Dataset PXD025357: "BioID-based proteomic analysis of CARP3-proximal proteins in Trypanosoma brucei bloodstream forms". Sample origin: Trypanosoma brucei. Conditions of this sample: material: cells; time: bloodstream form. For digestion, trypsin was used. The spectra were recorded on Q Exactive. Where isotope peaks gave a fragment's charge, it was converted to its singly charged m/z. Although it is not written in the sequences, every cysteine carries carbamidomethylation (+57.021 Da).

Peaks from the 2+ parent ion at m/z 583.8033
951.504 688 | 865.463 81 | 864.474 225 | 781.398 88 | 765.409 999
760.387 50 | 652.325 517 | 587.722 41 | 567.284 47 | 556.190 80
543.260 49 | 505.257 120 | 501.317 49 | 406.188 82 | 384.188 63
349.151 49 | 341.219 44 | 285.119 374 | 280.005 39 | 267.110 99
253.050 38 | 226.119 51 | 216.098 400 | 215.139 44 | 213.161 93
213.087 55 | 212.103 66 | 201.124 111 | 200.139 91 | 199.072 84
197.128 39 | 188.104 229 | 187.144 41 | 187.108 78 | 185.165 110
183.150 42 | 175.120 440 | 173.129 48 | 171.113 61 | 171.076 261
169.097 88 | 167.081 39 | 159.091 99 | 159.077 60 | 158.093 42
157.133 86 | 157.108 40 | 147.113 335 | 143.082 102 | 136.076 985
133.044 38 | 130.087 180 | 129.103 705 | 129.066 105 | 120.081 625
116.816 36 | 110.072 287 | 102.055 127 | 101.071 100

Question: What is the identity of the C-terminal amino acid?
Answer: It is arginine (R).

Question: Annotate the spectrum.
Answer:
* 120.081 = imm. F
* 133.044 = imm. C(cam)
* 157.108 = y1-H2O
* 158.093 = y1-NH3
* 169.097 = internal SV-H2O
* 175.120 = y1
* 185.165 = internal VI-CO
* 187.108 = internal SV
* 188.104 = a2
* 199.072 = b2-NH3
* 213.161 = internal VI
* 216.098 = b2
* 285.119 = b3-H2O
* 384.188 = b4-H2O
* 406.188 = y3
* 505.257 = y4
* 652.325 = y5
* 765.409 = y6
* 864.474 = y7
* 951.504 = y8

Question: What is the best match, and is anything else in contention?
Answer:
1) NTSVIFVCAR: 0.99

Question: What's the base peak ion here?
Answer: Peak at m/z 765.409, assigned y6: the last 6 residues (IFVCAR), charge 1+.

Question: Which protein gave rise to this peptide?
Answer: OTU domain-containing protein (Tb08.5H5.840, Q57UH7), residues 537 to 546.

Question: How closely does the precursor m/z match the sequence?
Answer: The calculated value is m/z 583.8030, and the resulting error is +0.6 ppm.